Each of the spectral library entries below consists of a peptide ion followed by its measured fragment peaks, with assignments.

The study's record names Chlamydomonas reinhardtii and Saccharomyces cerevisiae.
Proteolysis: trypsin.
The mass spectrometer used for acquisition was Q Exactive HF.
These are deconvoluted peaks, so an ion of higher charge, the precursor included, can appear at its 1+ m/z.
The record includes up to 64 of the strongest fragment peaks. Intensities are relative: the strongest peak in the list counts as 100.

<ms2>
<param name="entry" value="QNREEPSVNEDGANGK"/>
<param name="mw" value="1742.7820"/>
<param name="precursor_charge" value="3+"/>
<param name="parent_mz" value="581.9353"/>
<mz_array>120.081 122.081 129.066 129.103 130.086 136.076 144.048 147.077 147.113 157.060 157.098 159.078 167.081 173.129 175.073 175.119 178.053 185.092 186.124 190.072 195.089 201.124 204.136 210.025 223.783 226.082 246.156 301.061 301.153 318.178 377.676 403.183 403.673 413.226 428.215 446.235 511.227 518.237 544.246 561.263 564.230 569.320 592.269 629.304 639.289 640.269 657.293 672.296 673.305 690.309 698.355 717.357 787.314 804.349 806.347 823.367 824.358 841.383 903.392 912.455 923.422 940.447 990.451 1087.526</mz_array>
<intensity_array>11 32 11 51 12 12 7 15 20 7 11 7 6 21 7 36 65 12 11 7 23 22 18 41 21 13 14 10 7 18 9 8 10 7 8 62 11 17 9 49 19 18 12 11 7 39 77 6 9 23 12 11 15 100 22 73 45 74 7 13 6 16 8 7</intensity_array>
<annotation>"" "" "internal GA" "y1-H2O" "y1-NH3" "" "" "" "y1" "" "internal PS-CO" "" "internal PS-H2O" "" "" "" "" "internal PS" "y2-H2O" "" "" "" "y2" "" "" "b2-NH3" "" "" "y3-NH3" "y3" "b6^2+" "" "" "" "" "y5" "b4-NH3" "" "y11^2+" "y6" "" "" "b10^2+" "a5" "b5-H2O" "b5-NH3" "b5" "y7-H2O" "y13^2+" "y7" "" "" "y8-NH3" "y8" "" "b7-H2O" "b7-NH3" "b7" "" "a8" "b8-NH3" "b8" "y10" ""</annotation>
</ms2>
Match confidence: 0.99

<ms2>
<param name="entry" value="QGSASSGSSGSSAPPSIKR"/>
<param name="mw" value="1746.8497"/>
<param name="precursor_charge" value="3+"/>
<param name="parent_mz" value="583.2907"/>
<mz_array>129.066 129.102 136.076 145.061 147.113 155.082 157.061 158.093 159.078 160.043 169.061 175.119 178.053 186.088 210.026 212.042 214.083 228.099 244.167 256.092 281.125 299.135 300.695 309.123 321.157 322.164 327.129 338.182 347.167 354.147 357.150 396.152 411.170 414.161 418.208 461.759 503.332 523.325 530.777 541.253 567.225 592.268 600.383 644.260 670.300 697.436 728.398 768.471 770.308 788.318 855.505 889.327 922.503 926.360 942.535 944.365 962.386 999.554 1033.420 1046.576 1086.586 1230.638 1317.680 1404.706</mz_array>
<intensity_array>2 10 2 2 2 2 2 2 2 2 2 12 5 3 3 2 2 3 2 4 2 4 2 2 2 3 3 2 2 2 3 3 2 3 4 2 2 2 2 6 2 5 21 2 2 100 3 8 3 4 10 2 2 2 5 4 4 5 4 8 4 3 5 6</intensity_array>
<annotation>"" "" "" "internal GS" "" "" "" "a2" "internal SA" "" "b2-NH3" "y1" "" "b2" "" "" "" "" "" "b3-NH3" "" "" "y5^2+" "" "" "" "b4-NH3" "" "" "" "" "" "" "b5-NH3" "" "" "y4" "internal PPSIK" "" "" "" "" "y5" "b8-H2O" "" "y6" "" "y7" "" "b10-H2O" "y8" "" "" "" "y9" "" "b12-H2O" "y10" "b13-H2O" "" "y11" "y13" "y14" "y15"</annotation>
</ms2>
Match confidence: 0.99

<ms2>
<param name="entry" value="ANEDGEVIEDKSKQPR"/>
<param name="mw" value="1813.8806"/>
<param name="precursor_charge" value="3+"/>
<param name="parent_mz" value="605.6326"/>
<mz_array>129.066 129.102 130.086 136.076 141.066 147.113 155.082 158.093 159.078 169.060 173.128 175.120 186.088 186.125 187.072 201.123 210.025 215.139 216.098 226.119 227.067 244.093 244.165 245.077 270.108 272.171 286.139 298.104 302.096 323.135 357.149 400.223 401.167 413.129 485.263 494.269 521.240 528.326 573.303 585.311 587.297 592.266 596.805 615.359 664.862 713.362 743.449 745.442 806.394 806.906 810.421 827.507 858.475 858.482 878.402 969.477 987.523 1100.603 1193.560 1199.673 1243.682 1385.740 1500.765 1629.803</mz_array>
<intensity_array>7 56 14 8 26 21 8 14 7 27 9 36 48 8 10 19 7 10 7 10 7 8 8 11 11 23 14 18 19 7 7 12 9 16 10 17 16 7 14 30 13 13 9 29 14 7 32 19 12 7 53 20 26 12 8 8 53 84 18 48 11 100 81 71</intensity_array>
<annotation>"" "" "" "" "" "" "" "a2" "internal GE-CO" "b2-NH3" "" "y1" "b2" "" "internal GE" "" "" "" "internal NE-CO" "internal QP" "internal ED-H2O" "internal NE" "" "internal ED" "" "y2" "internal GEV" "b3-NH3" "internal EDG" "" "" "" "internal DGEV" "b4-NH3" "y8-H2O^2+" "y8^2+" "" "y4" "" "" "" "b11-NH3^2+" "" "y5" "y11^2+" "" "y6" "" "y14-H2O^2+" "y14-NH3^2+" "" "" "" "y7" "" "" "y8" "y9" "" "y10" "" "y12" "y13" "y14"</annotation>
</ms2>
Match confidence: 0.99